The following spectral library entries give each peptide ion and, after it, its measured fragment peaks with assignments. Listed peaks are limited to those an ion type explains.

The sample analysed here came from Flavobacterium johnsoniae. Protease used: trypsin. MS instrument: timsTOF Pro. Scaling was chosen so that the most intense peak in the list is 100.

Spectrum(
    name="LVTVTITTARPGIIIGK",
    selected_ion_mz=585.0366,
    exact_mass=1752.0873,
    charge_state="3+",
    data=[(296.197, 3, "b3-18"), (317.220, 4, "y3"), (395.262, 3, "b4-18"), (430.311, 6, "y4"), (496.308, 3, "b5-18"), (513.328, 9, "y10^2"), (555.334, 5, "y11-17^2"), (579.366, 14, "p-17^3"), (620.401, 4, "y12^2"), (670.918, 31, "y13^2"), (720.448, 3, "y14^2"), (728.456, 3, "b7"), (811.498, 3, "b8-18"), (1126.691, 19, "y11"), (1540.951, 100, "y15"), (1623.002, 18, "y16-17")]
)
ID confidence: 99%